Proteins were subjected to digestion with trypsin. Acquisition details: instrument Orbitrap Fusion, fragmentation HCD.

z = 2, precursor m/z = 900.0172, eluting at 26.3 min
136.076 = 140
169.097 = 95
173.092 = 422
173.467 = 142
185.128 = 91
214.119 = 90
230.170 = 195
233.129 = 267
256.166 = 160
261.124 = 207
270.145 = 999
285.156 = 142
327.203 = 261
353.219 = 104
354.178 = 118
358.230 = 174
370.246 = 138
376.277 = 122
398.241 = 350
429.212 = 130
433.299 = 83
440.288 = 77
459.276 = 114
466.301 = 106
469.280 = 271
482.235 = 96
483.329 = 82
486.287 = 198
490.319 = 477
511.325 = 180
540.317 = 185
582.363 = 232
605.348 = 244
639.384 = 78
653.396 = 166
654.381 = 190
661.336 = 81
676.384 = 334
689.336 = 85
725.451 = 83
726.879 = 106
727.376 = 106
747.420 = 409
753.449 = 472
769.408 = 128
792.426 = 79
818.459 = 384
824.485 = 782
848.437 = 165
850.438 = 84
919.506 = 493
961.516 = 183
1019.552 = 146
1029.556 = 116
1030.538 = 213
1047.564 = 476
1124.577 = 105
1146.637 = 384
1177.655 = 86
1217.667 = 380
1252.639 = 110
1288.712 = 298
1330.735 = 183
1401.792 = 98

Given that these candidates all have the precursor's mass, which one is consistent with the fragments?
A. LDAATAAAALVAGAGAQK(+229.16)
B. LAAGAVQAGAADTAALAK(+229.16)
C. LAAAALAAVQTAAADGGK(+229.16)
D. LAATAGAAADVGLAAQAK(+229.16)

Answer: C (LAAAALAAVQTAAADGGK(+229.16)). Matched b and y ions stand at 1 for A, 3 for B, 20 for C and 3 for D.

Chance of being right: 0.99
Identified fragments: 173.092: internal-TA; 185.128: b2; 214.119: internal-AAA; 230.170: intact tag; 256.166: b3; 285.156: internal-AAAA; 327.203: b4; 370.246: a5; 376.277: y1; 398.241: b5; 433.299: y2; 483.329: a6; 490.319: y3; 511.325: b6; 582.363: b7; 605.348: y4; 653.396: b8; 676.384: y5; 747.420: y6; 818.459: y7; 919.506: y8; 1029.556: y9-18; 1030.538: y9-17; 1047.564: y9; 1146.637: y10; 1177.655: b14-17; 1217.667: y11; 1288.712: y12; 1401.792: y13